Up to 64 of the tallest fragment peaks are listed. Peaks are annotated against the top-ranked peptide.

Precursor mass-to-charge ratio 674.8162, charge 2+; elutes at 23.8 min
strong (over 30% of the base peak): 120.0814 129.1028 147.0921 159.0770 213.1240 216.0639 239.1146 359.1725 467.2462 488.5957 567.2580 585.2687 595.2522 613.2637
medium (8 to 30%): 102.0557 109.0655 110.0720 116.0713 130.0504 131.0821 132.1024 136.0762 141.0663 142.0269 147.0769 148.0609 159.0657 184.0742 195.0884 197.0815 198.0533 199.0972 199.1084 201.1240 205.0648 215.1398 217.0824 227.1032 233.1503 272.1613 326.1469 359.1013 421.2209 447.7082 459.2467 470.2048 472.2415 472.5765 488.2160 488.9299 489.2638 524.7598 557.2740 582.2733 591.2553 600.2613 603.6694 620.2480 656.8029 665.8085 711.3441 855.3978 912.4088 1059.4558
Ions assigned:
| m/z | ion |
|---|---|
| 132.10 | y_1 +L |
| 233.15 | y_2 +T |
| 239.11 | b_2 +TH |
| 326.15 | b_3 +S |
| 711.34 | b_8 |
| 855.40 | b_10 +GS |
| 1059.46 | b_12 +GM[Oxidation] |
| 215.14 | y_2-H2O |
| 272.16 | y_3-H2O |
| 421.22 | b_4-H2O |
| 447.71 | b_11-H2O++ |
| 600.26 | b_14-H2O++ |
| 665.81 | parent-H2O++ |
| 110.07 | immonium H |
Peptide: THSLGGGTGSGM[Oxidation]GTL - 0.99
Mods: oxidation on M12
Formula: C53H89N17O22S
Share of listed intensity explained: 21%
Bond coverage: 7 of 14
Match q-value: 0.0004

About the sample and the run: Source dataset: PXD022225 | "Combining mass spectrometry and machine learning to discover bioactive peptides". Taxon: Mus musculus. Recorded for this sample: material: brain; strain: C57BL/KS; genotype: Lepr db/+; health: lean control; time: age 15 weeks. Note that the peptides were measured with no protease digestion. Precursors were fragmented using HCD.